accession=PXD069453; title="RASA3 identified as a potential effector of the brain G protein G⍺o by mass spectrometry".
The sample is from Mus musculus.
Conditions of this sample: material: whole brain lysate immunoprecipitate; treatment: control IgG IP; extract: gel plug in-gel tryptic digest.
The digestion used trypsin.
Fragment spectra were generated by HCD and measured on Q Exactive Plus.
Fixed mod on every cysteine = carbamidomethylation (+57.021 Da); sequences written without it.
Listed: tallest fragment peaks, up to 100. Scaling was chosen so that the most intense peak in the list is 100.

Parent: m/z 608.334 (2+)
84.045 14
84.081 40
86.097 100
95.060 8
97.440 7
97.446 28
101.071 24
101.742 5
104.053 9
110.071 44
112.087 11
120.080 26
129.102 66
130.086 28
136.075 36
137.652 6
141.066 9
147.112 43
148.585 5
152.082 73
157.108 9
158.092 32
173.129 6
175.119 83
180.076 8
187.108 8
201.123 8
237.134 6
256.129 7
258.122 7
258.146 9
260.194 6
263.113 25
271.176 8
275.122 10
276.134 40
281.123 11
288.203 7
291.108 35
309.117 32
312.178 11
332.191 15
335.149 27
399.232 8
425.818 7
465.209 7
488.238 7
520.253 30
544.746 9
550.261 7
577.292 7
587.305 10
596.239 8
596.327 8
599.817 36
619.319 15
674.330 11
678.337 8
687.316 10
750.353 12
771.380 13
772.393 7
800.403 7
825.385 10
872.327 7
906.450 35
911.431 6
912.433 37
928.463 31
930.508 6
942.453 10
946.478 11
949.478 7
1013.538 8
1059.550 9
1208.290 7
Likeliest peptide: RLEQCLQLR (99%)
Molecular formula: C50H90N18O15S
Calculated mass: 1214.6554 Da
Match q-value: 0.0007
Species: Mus musculus
Residues whose order the peaks leave open: Q4-C5
Peak identities: 84.045 [imm E-H2O]; 86.097 [imm L/I]; 101.071 [imm Q]; 112.087 [imm R-NH3]; 157.108 [y1-H2O+]; 158.092 [y1-NH3+]; 175.119 [y1+]; 271.176 [y2-NH3+]; 288.203 [y2+]; 399.232 [b3+]; 599.817 [prec-NH3++]; 687.316 [b5+]; 800.403 [b6+]; 911.431 [b7-NH3+]; 928.463 [b7+]; 946.478 [y7+]; 1059.550 [y8+]